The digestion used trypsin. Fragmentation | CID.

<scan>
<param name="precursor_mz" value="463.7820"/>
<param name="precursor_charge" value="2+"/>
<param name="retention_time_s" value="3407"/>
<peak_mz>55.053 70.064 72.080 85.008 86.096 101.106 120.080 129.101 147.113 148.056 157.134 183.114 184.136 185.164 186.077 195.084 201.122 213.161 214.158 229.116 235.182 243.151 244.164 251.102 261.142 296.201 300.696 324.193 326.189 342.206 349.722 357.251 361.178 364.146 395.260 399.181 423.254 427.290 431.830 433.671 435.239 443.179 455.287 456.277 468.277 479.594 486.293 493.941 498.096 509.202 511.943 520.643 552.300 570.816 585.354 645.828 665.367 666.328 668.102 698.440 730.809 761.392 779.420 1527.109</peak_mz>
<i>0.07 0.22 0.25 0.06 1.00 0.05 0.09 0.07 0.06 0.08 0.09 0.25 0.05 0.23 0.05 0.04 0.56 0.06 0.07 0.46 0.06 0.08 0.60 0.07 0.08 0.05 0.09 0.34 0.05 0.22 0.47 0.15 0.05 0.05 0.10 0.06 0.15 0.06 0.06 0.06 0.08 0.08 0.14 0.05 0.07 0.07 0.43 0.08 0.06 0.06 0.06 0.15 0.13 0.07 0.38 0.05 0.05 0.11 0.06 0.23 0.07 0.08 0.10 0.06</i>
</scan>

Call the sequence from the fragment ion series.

The precursor's neutral mass is 925.549 Da, given m/z 463.7820 and charge 2+.

From a start of water plus a proton (19.018), the y ions read from the C-terminal end:
y1 147.113: +128.095 = K
y2 244.164: +97.051 = P
y3 357.251: +113.087 = L/I
y4 486.293: +129.042 = E
y5 585.354: +99.061 = V
y6 698.440: +113.086 = L/I
From the last y ion to the whole peptide (MH+): 228.12 = possibly D + L/I, or E + V (order not shown)

The b series is read from the N-terminus and starts from a proton (1.007):
b2 229.116: +228.109 = possibly D + L/I, or E + V, or M + P (order not shown)
b3 342.206: +113.090 = L/I

Putting the steps together: [gap 228.109]LVELPK. This is not a full sequence. L is written for L/I.

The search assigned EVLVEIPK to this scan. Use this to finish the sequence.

- EV: calculated 228.111, observed 228.109
Total: 925.548 Da calculated, 925.549 Da from the precursor.

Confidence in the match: secure
Explained peaks: 70.064 is imm. P, 72.080 is imm. V, 86.096 is imm. L/I, 101.106 is imm. K, 129.101 is y_1-H2O, 147.113 is y_1, 201.122 is a_2, 229.116 is b_2, 244.164 is y_2, 324.193 is b_3-H2O, 342.206 is b_3, 349.722 is y_6 2+, 357.251 is y_3, 423.254 is b_4-H2O, 455.287 is internal LVEI, 468.277 is y_4-H2O, 486.293 is y_4, 552.300 is b_5-H2O, 585.354 is y_5, 698.440 is y_6